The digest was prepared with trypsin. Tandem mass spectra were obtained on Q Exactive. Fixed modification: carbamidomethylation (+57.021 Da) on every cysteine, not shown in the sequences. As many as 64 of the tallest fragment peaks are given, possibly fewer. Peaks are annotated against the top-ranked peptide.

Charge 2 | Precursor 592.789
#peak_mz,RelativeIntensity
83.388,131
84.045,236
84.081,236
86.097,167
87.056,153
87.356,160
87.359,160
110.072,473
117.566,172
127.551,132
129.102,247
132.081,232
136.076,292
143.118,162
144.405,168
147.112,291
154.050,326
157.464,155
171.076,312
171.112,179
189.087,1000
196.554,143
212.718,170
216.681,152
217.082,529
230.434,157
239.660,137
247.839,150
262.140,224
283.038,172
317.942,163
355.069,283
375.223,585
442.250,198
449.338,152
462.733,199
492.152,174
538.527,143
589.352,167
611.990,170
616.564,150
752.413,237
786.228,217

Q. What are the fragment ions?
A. a2+ 189.087, y3+ 375.223, b2+ 217.082, imm Y 136.076, y1+ 147.112, y1-H2O+ 129.102, y6+ 752.413, imm K-NH3 84.081, imm E-H2O 84.045, y2+ 262.140, imm L/I 86.097, y5+ 589.352

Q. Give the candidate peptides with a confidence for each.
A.
1. SESEYTILDK [very strong]

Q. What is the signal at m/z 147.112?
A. That's y1+ at m/z 147.112, in other words the last residue (K), charge 1+.

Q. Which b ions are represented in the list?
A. b2.

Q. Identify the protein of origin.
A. Isoleucine--tRNA ligase, cytoplasmic (IARS1, A0A671U5C9), residues 295 to 304.